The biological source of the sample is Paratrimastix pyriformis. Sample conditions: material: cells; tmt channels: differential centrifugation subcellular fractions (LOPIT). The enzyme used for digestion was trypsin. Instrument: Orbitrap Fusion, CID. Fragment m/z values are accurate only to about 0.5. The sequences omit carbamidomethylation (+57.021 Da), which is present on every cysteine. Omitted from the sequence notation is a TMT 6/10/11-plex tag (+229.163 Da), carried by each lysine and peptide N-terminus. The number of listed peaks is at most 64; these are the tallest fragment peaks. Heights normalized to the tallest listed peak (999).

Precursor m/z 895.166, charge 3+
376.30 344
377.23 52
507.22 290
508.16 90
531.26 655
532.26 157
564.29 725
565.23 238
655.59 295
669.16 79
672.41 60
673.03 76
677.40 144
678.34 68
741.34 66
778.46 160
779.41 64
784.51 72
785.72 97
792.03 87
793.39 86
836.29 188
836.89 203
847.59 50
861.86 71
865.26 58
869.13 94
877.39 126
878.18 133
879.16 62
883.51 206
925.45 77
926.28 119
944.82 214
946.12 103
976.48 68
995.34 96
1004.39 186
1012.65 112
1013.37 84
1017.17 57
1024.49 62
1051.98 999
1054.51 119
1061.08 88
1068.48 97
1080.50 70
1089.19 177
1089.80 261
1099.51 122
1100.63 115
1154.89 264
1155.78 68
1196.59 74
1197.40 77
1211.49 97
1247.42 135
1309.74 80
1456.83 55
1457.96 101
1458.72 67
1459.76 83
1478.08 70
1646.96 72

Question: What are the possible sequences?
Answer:
1) STLPPETLQLFQSSFTLGMK | almost certain, 99%

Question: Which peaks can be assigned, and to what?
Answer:
376.30,y1
377.23,y1 isotope
507.22,y2
508.16,y2 isotope
531.26,b3
532.26,b3 isotope
564.29,y3
565.23,y3 isotope
655.59,b10 2+
677.40,y4
678.34,y4 isotope
778.46,y5
779.41,y5 isotope
793.39,b12 2+
836.89,b13 2+
865.26,y13 2+
925.45,y6
1004.39,b16 2+
1012.65,y7
1051.98,b17-H2O 2+
1068.48,b8
1089.19,b18 2+
1099.51,y8
1154.89,b19 2+
1196.59,b9
1309.74,b10
1456.83,b11

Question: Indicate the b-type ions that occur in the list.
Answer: b3, b8, b9, b10, b11, b12, b13, b16, b18 and b19.

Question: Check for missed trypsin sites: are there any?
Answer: None present.